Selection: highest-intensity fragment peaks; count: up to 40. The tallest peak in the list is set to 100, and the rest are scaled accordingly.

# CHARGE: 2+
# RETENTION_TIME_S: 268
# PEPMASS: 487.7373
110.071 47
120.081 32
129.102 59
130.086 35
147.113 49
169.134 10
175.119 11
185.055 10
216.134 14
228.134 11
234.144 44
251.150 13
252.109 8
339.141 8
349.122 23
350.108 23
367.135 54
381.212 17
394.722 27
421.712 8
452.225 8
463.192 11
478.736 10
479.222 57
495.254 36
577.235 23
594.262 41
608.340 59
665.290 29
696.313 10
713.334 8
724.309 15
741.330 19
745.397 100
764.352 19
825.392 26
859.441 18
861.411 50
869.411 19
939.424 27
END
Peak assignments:
- y1 +K, 147.113
- y2 +S, 234.144
- y3 +F, 381.212
- y4 +N, 495.254
- y5 +L, 608.340
- y6 +H, 745.397
- y7 +N, 859.441
- b3 +DNH, 367.135
- b5 +LN, 594.262
- b6 +F, 741.330
- y1-H2O, 129.102
- y1-NH3, 130.086
- y2-H2O, 216.134
- y7-NH3++, 421.712
- b3-H2O, 349.122
- b3-NH3, 350.108
- b4-NH3, 463.192
- b5-NH3, 577.235
- b6-NH3, 724.309
- a3, 339.141
- a6, 713.334
- p-H2O++, 478.736
- p-NH3++, 479.222
- int LN, 228.134
- int HL, 251.150
- int NH, 252.109
- imm H, 110.071
- imm F, 120.081
Top hit: DNHLNFSK
Conf.: 99%
Other possibilities: -
Molecular formula: C42H63N13O14 | Mass error: -1.7 ppm | Explained intensity: 77% | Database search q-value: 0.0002 | Stretches of unproven order: none

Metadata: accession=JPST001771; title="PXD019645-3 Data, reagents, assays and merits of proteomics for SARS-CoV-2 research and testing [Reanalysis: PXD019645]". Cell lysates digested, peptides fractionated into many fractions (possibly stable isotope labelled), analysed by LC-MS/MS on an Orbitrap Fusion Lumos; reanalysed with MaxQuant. Sample details: material: cells. The proteins underwent trypsin digestion. Measurements were performed with Orbitrap Fusion Lumos as the instrument.